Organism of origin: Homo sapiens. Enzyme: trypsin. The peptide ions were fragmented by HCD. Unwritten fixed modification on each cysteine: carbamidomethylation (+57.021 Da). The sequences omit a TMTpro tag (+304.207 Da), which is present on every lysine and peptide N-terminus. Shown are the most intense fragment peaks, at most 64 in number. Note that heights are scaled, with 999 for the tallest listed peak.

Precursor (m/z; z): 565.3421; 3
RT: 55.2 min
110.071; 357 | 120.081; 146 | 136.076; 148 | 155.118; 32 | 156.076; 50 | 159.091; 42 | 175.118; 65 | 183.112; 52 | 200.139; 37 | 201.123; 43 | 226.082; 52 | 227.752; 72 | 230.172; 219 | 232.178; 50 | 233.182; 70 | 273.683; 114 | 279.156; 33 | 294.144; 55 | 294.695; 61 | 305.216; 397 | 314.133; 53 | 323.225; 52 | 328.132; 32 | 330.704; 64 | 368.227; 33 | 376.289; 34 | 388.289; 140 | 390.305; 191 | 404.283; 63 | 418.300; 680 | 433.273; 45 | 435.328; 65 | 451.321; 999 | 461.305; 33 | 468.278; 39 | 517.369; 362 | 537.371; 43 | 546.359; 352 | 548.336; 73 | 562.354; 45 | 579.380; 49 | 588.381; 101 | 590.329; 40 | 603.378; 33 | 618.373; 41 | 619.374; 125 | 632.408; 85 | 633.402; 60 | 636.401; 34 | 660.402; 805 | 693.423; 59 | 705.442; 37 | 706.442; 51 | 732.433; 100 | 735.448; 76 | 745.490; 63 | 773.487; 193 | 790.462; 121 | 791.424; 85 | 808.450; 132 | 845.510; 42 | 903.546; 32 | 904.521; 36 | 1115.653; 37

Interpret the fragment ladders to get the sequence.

For precursor m/z 565.3421 and charge 3+: neutral mass 1693.004 Da.

y series (read from the C-terminus; start 19.018, water plus a proton):
y1 451.321: +432.303 = K(+304.21)
y2 579.380: +128.059 = Q
y3 693.423: +114.043 = N
y4 808.450: +115.027 = D
Gap between the last y ion and the whole peptide (MH+): 885.56 = a gap, not read here

b fragments, read from the N-terminus, starting with one proton (1.007):
b1 418.300: +417.293 = L/I with the terminal +304.21
b2 546.359: +128.059 = Q
b3 660.402: +114.043 = N
b4 773.487: +113.085 = L/I

Given the precursor mass, the b ion at 773.487 and the y ion at 808.450 break bonds that are 113.08 apart: L/I

LQNIIDNQK matches; calculated mass 1693.002 Da. Note that the steps do not separate L from I.

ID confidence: very high
Fragment annotation:
305.22 → whole tag
390.31 → a1+
418.30 → b1+
451.32 → y1+
546.36 → b2+
562.35 → y2-NH3+
579.38 → y2+
632.41 → a3+
660.40 → b3+
693.42 → y3+
745.49 → a4+
773.49 → b4+
791.42 → y4-NH3+
808.45 → y4+